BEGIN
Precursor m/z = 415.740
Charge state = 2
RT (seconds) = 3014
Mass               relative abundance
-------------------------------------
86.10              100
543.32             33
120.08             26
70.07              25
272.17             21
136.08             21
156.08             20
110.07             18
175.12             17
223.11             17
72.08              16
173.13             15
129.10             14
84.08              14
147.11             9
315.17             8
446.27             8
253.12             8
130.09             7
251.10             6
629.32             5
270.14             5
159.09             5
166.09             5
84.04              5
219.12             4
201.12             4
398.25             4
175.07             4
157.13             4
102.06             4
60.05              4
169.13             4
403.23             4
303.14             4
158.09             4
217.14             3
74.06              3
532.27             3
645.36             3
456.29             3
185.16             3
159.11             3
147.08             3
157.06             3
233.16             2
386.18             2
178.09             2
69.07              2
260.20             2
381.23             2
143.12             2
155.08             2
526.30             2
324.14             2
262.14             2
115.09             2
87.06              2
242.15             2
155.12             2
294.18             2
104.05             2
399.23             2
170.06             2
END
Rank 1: SSLPGLTR - very likely
Molecular formula: C35H63N11O12
Peptide ends: one end was not made by the enzyme
Residues whose order the peaks leave open: G5-T7
Fragment matches: y1 at 175.12, y4 at 446.27, y5 at 543.32, y5++ at 272.17, b2 at 175.07, y1-NH3 at 158.09, y5-NH3 at 526.30, b2-H2O at 157.06, b3-H2O at 270.14, a1 at 60.05, a2 at 147.08, internal PG at 155.08, internal SL-CO at 173.13, internal SL at 201.12, immonium P at 70.07, immonium T at 74.06, immonium L/I at 86.10

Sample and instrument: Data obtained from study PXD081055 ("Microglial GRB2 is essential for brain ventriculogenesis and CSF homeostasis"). The material is from Mus musculus. Recorded for this sample: material: whole brain; genotype: wild type (Grb2 fl/fl control). Enzyme: trypsin. MS/MS on Q Exactive Plus, fragmentation by HCD.